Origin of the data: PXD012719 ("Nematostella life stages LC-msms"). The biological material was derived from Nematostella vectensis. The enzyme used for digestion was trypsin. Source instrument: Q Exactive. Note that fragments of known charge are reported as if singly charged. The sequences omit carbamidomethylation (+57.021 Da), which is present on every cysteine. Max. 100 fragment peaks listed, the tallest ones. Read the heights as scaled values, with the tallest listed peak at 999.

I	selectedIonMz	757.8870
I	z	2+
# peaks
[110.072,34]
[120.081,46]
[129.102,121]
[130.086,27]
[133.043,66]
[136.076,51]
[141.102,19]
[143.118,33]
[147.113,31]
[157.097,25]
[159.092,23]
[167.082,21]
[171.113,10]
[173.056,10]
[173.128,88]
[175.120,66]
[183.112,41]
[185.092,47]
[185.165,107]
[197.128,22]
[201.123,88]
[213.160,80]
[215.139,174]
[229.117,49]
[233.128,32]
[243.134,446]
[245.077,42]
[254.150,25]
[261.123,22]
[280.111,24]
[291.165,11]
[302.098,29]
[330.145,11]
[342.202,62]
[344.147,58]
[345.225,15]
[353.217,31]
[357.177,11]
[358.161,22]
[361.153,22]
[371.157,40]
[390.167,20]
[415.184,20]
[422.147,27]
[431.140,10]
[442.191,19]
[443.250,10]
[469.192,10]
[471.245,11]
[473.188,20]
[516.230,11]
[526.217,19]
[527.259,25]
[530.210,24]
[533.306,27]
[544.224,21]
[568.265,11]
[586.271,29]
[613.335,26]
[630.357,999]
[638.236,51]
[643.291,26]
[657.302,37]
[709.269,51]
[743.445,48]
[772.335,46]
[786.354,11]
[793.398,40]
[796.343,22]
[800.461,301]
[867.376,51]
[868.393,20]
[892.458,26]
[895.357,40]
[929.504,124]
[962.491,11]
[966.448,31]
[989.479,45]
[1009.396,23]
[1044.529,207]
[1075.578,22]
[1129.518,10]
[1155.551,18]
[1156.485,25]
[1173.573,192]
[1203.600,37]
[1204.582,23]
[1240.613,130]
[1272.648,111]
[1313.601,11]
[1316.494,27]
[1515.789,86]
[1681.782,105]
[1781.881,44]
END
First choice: LEVEDEGIPSTAVR
Certainty: confident, 99%
Formula: C64H107N17O25
Theoretical neutral mass: 1513.7624 Da
Matched intensity: 61%
Protein's organism: Nematostella vectensis
Stretches of unproven order: L1-E2, S10-T11, A12-V13
Peak assignments: 143.118 GI-CO internal; 157.097 PS-CO internal; 167.082 PS-H2O internal; 171.113 GI internal; 175.120 y1+; 185.092 PS internal; 201.123 EV-CO internal; 215.139 a2+; 229.117 EV internal; 243.134 b2+; 245.077 ED internal; 302.098 DEG internal; 342.202 b3+; 344.147 VED internal; 345.225 y3+; 357.177 PSTA internal; 358.161 EVE internal; 415.184 DEGI internal; 431.140 EDEG internal; 443.250 a4+; 471.245 b4+; 473.188 EVED internal; 533.306 y5+; 568.265 b5-H2O+; 586.271 b5+; 613.335 y6-NH3+; 630.357 y6+; 743.445 y7+; 772.335 b7+; 800.461 y8+; 929.504 y9+; 1044.529 y10+; 1155.551 y11-H2O+; 1173.573 y11+; 1272.648 y12+